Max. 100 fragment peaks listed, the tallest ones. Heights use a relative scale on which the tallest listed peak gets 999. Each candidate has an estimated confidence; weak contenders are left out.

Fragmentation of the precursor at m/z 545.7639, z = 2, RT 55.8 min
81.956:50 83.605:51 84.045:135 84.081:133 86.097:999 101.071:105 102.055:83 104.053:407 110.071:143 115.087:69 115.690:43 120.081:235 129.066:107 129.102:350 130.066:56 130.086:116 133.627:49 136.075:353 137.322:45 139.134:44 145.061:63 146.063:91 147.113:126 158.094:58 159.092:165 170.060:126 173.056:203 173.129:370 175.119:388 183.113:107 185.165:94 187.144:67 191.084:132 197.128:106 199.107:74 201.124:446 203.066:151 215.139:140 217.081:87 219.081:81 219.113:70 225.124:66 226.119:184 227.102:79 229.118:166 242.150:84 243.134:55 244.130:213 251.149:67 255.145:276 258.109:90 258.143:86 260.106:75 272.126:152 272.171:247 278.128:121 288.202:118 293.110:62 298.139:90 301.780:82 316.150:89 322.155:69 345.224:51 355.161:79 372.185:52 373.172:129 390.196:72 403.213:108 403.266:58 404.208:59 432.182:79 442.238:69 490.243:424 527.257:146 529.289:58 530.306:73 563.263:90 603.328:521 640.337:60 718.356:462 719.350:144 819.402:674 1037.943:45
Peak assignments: 175.119 (y1 +R); 272.171 (y2 +P); 403.213 (y3 +M); 490.243 (y4 +S); 603.328 (y5 +L); 718.356 (y6 +D); 819.402 (y7 +T); 173.056 (b2 +N[Deamidated]G); 272.126 (b3 +V); 373.172 (b4 +T); 158.094 (y1-NH3); 255.145 (y2-NH3); 355.161 (b4-H2O); 145.061 (a2); 244.130 (a3); 173.129 (internal VT-CO); 183.113 (internal VT-H2O); 191.084 (internal SM-CO); 201.124 (internal VT); 217.081 (internal TD); 219.081 (internal SM); 229.118 (internal DL); 258.143 (internal GVT); 298.139 (internal VTD-H2O); 316.150 (internal VTD); 86.097 (imm L/I); 104.053 (imm M)
Suggested sequence: N[Deamidated]GVTDLSMPR
Posterior probability: 0.98
Alternatives: none in contention
Elemental formula: C44H75N13O17S; Calculated mass: 1089.5125 Da; Error: +0.7 ppm; Intensity explained: 56%; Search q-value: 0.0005; Observed mass: 1089.513 Da; Residues whose order the peaks leave open: N1-G2

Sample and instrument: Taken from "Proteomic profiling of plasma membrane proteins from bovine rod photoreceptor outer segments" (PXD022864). The study's record names Bos taurus and Mus musculus. Recorded for this sample: material: retina serial section; section number: 6. For digestion, trypsin was used. MS instrument: Q Exactive HF | fragmentation: HCD.